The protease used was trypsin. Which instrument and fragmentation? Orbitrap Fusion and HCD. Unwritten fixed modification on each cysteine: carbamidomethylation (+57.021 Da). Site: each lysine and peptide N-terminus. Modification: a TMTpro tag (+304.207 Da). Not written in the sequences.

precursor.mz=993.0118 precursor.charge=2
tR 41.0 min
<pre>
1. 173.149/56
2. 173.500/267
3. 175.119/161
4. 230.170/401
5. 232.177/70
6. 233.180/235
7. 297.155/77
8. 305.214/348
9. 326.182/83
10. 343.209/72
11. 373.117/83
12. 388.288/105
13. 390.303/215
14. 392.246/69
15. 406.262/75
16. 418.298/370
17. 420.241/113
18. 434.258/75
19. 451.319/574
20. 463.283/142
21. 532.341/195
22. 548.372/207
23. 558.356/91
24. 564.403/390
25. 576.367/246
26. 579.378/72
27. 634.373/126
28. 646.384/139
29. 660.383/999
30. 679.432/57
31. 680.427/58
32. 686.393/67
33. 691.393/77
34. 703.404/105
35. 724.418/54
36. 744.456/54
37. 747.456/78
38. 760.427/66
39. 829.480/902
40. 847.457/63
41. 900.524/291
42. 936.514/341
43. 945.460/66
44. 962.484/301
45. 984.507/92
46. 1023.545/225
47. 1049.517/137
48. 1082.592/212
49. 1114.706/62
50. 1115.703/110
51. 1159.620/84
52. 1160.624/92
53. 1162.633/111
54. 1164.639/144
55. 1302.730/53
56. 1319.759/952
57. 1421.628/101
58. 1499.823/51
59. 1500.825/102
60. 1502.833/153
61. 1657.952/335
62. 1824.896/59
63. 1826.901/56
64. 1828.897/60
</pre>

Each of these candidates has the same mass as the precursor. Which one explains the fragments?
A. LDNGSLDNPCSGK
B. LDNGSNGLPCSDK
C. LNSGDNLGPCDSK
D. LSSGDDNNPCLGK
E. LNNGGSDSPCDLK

It's E: LNNGGSDSPCDLK.

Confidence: confident, 99%
Fragment ions: 305.214 -> intact tag, 373.117 -> PCD internal, 390.303 -> a1, 418.298 -> b1, 451.319 -> y1, 532.341 -> b2, 564.403 -> y2, 646.384 -> b3, 679.432 -> y3, 703.404 -> b4, 760.427 -> b5, 847.457 -> b6, 936.514 -> y5, 945.460 -> b7-NH3, 962.484 -> b7, 984.507 -> p-NH3++, 1023.545 -> y6, 1049.517 -> b8, 1421.628 -> b11